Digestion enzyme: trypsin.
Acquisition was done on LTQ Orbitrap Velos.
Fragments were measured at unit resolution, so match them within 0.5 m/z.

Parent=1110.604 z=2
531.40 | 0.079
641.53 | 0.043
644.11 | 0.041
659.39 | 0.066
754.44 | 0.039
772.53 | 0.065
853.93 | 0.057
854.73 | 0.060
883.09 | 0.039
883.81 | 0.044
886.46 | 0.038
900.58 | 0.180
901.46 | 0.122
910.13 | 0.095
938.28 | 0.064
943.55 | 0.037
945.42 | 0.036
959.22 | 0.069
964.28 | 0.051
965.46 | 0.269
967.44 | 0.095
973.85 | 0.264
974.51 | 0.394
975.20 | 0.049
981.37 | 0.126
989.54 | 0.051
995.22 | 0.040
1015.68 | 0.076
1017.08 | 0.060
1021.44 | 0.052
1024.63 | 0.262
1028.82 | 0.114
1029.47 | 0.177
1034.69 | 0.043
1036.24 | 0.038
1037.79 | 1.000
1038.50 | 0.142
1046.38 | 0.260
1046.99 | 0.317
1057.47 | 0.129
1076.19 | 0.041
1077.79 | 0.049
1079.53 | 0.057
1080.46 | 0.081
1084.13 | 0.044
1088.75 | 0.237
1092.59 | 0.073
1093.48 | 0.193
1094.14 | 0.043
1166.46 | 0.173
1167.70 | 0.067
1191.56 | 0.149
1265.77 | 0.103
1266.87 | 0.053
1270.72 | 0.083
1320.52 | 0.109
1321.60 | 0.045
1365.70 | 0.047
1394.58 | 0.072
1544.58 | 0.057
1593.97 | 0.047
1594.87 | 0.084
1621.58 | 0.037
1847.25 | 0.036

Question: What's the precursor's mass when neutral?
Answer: It comes to 2219.193 Da, via (m/z − 1.00728) × 2.

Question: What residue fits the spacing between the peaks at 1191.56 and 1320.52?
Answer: Difference 128.96, in line with glutamate (E) (residue mass 129.04).

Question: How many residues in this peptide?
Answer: The peptide has 19 residues.

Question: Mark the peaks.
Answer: y5 at 659.39, y6-H2O at 754.44, y6 at 772.53, y7 at 900.58, y7 iso1 at 901.46, b9-NH3 at 938.28, y16++ at 974.51, y17++ at 1024.63, y8 at 1029.47, b18++ at 1037.79, y9 at 1166.46, b11 at 1191.56, y10 at 1265.77, y10 iso1 at 1266.87, b12 at 1320.52, b12 iso1 at 1321.60, y11 at 1394.58, b14-NH3 at 1544.58, y13 at 1593.97

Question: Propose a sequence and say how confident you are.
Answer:
1. TATPQQAQEVHEKLRGWLK	0.99

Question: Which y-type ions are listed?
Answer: y5, y6, y7, y8, y9, y10, y11, y13, y16 and y17.

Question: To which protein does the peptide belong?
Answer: Triosephosphate isomerase (TPI1, P60174), residues 176 to 194.

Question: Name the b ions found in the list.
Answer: b11, b12 and b18.